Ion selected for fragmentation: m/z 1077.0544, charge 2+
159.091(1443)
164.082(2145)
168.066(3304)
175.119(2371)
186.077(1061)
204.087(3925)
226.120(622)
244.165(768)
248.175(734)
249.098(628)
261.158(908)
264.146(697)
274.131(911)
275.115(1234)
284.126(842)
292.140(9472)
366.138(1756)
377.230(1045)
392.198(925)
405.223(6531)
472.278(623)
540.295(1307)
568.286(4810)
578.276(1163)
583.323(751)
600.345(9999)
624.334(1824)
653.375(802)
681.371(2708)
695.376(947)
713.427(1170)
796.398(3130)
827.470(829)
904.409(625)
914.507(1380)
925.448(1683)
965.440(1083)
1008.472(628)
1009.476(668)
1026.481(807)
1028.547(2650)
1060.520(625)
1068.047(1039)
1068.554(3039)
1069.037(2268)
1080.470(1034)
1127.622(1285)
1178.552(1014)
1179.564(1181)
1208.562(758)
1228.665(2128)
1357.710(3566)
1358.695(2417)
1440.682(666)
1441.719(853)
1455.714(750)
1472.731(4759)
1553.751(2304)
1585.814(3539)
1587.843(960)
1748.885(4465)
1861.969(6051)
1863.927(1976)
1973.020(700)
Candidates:
- [Delta:H(2)C(2)]-HQLYIDETVNSNIPTNLR: probable
PTMs: an acetaldehyde adduct on the N-terminus | Theoretical neutral mass: 2152.0913 Da | Matched intensity: 72% | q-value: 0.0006 | Protein match: Fibrinogen beta chain (FGB, P02675) | Taxon: Homo sapiens | Precursor neutral mass: 2152.094 Da | Stretches of unproven order: P14-L17
Labelled peaks: 600.345 (y5) | 292.140 (b2) | 405.223 (b3) | 1861.969 (y16) | 568.286 (b4) | 1472.731 (y13) | 1748.885 (y15) | 1357.710 (y12) | 1585.814 (y14) | 796.398 (b6) | 1068.554 (prec-NH3(2+)) | 681.371 (b5) | 1028.547 (y9) | 175.119 (y1) | 1553.751 (b13) | 164.082 (b1) | 1228.665 (y11) | 925.448 (b7) | 914.507 (y8) | 540.295 (a4) | 1127.622 (y10) | 275.115 (b2-NH3) | 713.427 (y6) | 377.230 (a3) | 1068.047 (prec-H2O(2+)) | 274.131 (b2-H2O) | 827.470 (y7) | 1026.481 (b8) | 653.375 (a5) | 583.323 (y5-NH3) | 1455.714 (y13-NH3) | 1973.020 (y17-NH3) | 264.146 (a2) | 1009.476 (b8-NH3) | 1440.682 (b12) | 1008.472 (b8-H2O)

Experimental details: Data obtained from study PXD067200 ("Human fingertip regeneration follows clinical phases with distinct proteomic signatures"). The material is from Homo sapiens. Sample conditions: material: wound fluid; clinical group: fingertip amputation wound; treatment: silicone finger cap. Proteins were cut into peptides with trypsin. Spectra from Q Exactive HF.